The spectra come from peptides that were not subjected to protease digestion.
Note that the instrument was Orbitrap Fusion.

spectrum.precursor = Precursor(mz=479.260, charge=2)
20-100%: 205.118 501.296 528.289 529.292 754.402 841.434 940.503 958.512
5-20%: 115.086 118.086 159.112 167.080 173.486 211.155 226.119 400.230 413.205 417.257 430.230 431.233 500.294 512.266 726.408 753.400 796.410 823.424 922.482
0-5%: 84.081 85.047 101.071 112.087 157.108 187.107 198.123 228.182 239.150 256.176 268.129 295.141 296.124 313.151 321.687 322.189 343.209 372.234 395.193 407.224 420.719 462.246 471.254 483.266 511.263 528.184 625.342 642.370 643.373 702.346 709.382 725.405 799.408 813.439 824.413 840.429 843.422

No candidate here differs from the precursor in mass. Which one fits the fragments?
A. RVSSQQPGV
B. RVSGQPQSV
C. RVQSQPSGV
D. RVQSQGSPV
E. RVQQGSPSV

Answer: B
Count the b and y ions that match: 6 for A, 12 for B, 5 for C, 5 for D and 7 for E.

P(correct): 0.99
Identified fragments: 118.086 (y1) | 205.118 (y2) | 430.230 (y4) | 702.346 (y7) | 256.176 (b2) | 343.209 (b3) | 400.230 (b4) | 528.289 (b5) | 625.342 (b6) | 753.400 (b7) | 840.429 (b8) | 420.719 (b8++) | 187.107 (y2-H2O) | 413.205 (y4-NH3) | 239.150 (b2-NH3) | 511.263 (b5-NH3) | 228.182 (a2) | 372.234 (a4) | 500.294 (a5) | 725.405 (a7) | 295.141 (internal PQS-H2O) | 313.151 (internal PQS) | 101.071 (imm Q) | 112.087 (imm R-NH3)